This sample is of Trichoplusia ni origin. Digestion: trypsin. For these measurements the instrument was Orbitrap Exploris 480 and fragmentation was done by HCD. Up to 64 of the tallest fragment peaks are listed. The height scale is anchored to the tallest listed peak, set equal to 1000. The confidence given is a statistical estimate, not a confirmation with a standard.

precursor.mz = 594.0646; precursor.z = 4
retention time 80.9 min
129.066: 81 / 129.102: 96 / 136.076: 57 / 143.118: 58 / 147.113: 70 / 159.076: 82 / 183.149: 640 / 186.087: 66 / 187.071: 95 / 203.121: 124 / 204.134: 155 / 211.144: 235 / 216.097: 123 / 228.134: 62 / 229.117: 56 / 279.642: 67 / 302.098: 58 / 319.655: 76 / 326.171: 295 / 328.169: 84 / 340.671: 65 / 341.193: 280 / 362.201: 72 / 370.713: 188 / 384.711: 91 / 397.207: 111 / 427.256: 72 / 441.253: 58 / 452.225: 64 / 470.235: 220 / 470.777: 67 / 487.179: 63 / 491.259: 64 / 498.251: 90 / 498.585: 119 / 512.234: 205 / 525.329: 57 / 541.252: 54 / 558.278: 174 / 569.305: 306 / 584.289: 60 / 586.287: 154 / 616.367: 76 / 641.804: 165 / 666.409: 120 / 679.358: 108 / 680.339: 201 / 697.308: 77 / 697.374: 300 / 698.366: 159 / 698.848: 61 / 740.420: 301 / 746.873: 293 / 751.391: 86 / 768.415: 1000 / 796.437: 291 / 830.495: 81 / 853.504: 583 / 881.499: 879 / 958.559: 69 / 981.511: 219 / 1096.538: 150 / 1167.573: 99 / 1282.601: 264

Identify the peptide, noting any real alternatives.
TNWRPLIPIDADGQVQVEHGK
Estimated confidence: high

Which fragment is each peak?
129.102 = y(1)-H2O, 147.113 = y(1), 159.076 = internal DA-CO, 183.149 = internal PL-CO, 186.087 = internal GQ, 187.071 = internal DA, 204.134 = y(2), 211.144 = internal PL, 216.097 = b(2), 228.134 = internal QV, 229.117 = internal ID, 279.642 = b(4) 2+, 302.098 = internal DAD, 319.655 = b(5)-NH3 2+, 326.171 = internal PID, 328.169 = b(5) 2+, 340.671 = y(6)-NH3 2+, 341.193 = y(3), 384.711 = b(6) 2+, 397.207 = internal PIDA, 441.253 = b(7) 2+, 452.225 = y(4)-H2O, 470.235 = y(4), 491.259 = y(9) 2+, 498.251 = y(14) 3+, 498.585 = y(14) 3+ 13C, 512.234 = internal PIDAD, 541.252 = b(4)-NH3, 558.278 = b(4), 569.305 = y(5), 584.289 = y(11) 2+, 641.804 = y(12) 2+, 679.358 = y(6)-H2O, 680.339 = y(6)-NH3, 740.420 = a(6), 746.873 = y(14) 2+, 751.391 = b(6)-NH3, 768.415 = b(6), 796.437 = y(7), 853.504 = a(7), 881.499 = b(7), 981.511 = y(9), 1096.538 = y(10), 1167.573 = y(11), 1282.601 = y(12)